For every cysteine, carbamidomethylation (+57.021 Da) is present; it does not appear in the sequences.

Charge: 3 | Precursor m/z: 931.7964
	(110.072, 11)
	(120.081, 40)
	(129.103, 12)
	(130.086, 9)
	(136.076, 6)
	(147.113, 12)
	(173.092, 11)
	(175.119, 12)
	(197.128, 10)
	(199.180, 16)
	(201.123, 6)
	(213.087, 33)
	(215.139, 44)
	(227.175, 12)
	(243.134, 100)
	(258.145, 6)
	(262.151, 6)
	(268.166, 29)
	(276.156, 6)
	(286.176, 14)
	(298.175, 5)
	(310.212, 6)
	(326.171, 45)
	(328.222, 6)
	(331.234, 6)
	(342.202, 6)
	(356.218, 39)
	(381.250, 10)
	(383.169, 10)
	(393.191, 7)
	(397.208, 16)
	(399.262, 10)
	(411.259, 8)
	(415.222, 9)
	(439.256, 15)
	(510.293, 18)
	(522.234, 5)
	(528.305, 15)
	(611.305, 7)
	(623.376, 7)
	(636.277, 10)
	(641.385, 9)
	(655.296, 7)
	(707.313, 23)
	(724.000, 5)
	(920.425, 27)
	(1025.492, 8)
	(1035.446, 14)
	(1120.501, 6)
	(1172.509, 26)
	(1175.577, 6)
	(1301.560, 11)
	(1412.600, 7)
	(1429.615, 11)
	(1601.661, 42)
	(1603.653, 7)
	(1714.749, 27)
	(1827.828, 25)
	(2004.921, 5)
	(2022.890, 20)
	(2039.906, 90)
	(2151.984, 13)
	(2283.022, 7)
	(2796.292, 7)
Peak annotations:
175.119: y1 +R
262.151: y2 +S
393.191: y3 +M
522.234: y4 +E
636.277: y5 +N
707.313: y6 +A
920.425: y8 +NV
1035.446: y9 +D
1172.509: y10 +H
1301.560: y11 +E
1429.615: y12 +Q
1601.661: y14 +GD
1714.749: y15 +I
1827.828: y16 +I
2039.906: y18 +PD
243.134: b2 +LE
356.218: b3 +I
641.385: b6 +ITA
2022.890: y18-NH3
623.376: b6-H2O
215.139: a2
328.222: a3
173.092: internal-TA
199.180: internal-II-CO
213.087: internal-PD
227.175: internal-II
268.166: internal-ITA-H2O
286.176: internal-ITA
326.171: internal-IPD
342.202: internal-DII
397.208: internal-AIPD
399.262: internal-IITA
439.256: internal-IPDI
611.305: internal-PDIIGD
110.072: imm H
Interpretation: LEIITAIPDIIGDQEHDNVANEMSR
Certainty: 0.99
Modifications: none | Monoisotopic mass: 2792.3651 Da | Error: +0.8 ppm | Share of listed intensity explained: 74% | Bonds covered: 18 of 24 | Neutral mass: 2792.367 Da | Order not shown by the fragments: L1-E2, I4-A6, P8-D9, G12-D13, N18-V19

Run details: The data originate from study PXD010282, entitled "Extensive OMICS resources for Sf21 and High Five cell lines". The study's record names Spodoptera frugiperda and Trichoplusia ni. Sample details: strain: Sf21; material: cells; extract: tryptic peptides, high pH reversed-phase prefractionated; method: MaxQuant Andromeda peak list, HCD FTMS. Proteolysis: trypsin. Where isotope peaks gave a fragment's charge, it was converted to its singly charged m/z.